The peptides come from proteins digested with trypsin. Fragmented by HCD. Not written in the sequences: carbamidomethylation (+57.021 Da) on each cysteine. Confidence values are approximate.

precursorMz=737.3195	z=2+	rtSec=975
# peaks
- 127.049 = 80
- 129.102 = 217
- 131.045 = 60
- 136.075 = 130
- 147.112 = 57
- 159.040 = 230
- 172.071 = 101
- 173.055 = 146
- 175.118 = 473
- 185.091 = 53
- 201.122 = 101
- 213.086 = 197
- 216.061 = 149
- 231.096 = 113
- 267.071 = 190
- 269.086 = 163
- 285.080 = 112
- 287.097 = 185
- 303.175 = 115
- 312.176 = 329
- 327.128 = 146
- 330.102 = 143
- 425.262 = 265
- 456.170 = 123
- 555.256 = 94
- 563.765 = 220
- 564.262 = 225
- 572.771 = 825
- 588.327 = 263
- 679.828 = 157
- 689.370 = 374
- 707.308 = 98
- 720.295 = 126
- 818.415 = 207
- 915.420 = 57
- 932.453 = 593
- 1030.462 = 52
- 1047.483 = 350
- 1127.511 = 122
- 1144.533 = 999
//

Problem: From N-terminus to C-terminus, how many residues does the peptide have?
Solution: Residues: 12.

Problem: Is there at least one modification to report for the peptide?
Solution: Yes. Modification(s): carbamylation on the N-terminus.

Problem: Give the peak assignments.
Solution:
- 1144.533: y9
- 572.771: y9^2
- 932.453: y7
- 175.118: y1
- 689.370: y5
- 1047.483: y8
- 312.176: y2
- 425.262: y3
- 588.327: y4
- 159.040: b1
- 564.262: y9-17^2
- 563.765: y9-18^2
- 818.415: y6
- 213.086: internal-PD
- 216.061: b2
- 327.128: internal-NPD
- 330.102: b3
- 136.075: immonium Y
- 456.170: internal-PDNE
- 1127.511: y9-17
- 231.096: internal-ET
- 172.071: internal-GN
- 131.045: a1
- 915.420: y7-17
- 185.091: internal-PD-28
- 1030.462: y8-17

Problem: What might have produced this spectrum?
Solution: [Carbamyl]-DGNPDNETYLHR (99%)

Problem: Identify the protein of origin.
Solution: ATP-dependent RNA helicase DDX19A (DDX19A, Q9NUU7), residues 414 to 425; number of other genes with the same peptide: 1.

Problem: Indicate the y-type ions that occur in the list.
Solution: y1, y2, y3, y4, y5, y6, y7, y8 and y9.

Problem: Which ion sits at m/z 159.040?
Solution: Ion b1 is the peak at m/z 159.040: the first residue (D), charge 1+.

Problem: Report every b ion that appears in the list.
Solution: b1, b2 and b3.